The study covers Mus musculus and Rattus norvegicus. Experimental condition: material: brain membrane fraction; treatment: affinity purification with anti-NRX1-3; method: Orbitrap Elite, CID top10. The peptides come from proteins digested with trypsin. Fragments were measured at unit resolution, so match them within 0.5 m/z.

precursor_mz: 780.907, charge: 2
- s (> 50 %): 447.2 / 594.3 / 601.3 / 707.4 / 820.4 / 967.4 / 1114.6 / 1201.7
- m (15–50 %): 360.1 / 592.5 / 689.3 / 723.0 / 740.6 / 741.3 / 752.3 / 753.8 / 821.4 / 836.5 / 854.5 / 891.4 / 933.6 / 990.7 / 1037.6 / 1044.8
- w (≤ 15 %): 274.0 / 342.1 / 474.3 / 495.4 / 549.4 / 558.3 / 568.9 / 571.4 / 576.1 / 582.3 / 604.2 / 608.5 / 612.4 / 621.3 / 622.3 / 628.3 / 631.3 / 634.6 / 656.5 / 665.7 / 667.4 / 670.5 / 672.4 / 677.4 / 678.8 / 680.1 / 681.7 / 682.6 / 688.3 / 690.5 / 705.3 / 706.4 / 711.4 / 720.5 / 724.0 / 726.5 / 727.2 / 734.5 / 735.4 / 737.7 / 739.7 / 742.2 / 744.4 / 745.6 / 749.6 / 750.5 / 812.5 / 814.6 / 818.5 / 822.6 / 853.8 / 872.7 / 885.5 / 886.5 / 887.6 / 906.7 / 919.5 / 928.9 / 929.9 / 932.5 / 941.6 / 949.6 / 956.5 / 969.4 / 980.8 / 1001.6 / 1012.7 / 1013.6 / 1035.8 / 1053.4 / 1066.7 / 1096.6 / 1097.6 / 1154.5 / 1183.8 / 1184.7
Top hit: (+27.99)-TTEPNGLLLFSQGR (high, 85%)
Backbone bonds with an ion: 7 of 13 | Order not fixed by the main ion series: T1-E3, P4-N5, S11-R14
Fragment assignments: [(820.4, "y7"), (601.3, "y11(2+)"), (707.4, "y6"), (594.3, "y5"), (447.2, "y4"), (967.4, "b9"), (1114.6, "b10"), (1201.7, "y11"), (741.3, "b7"), (854.5, "b8"), (689.3, "y6-H2O"), (821.4, "y7 M+1"), (836.5, "b8-H2O"), (933.6, "y8"), (990.7, "y9"), (360.1, "b3 or y3"), (628.3, "b6"), (1097.6, "b10-NH3"), (1096.6, "b10-H2O"), (1184.7, "y11-NH3 or b11-NH3"), (571.4, "b5"), (949.6, "b9-H2O"), (342.1, "b3-H2O or y3-H2O"), (742.2, "b7 M+1"), (576.1, "y5-H2O")]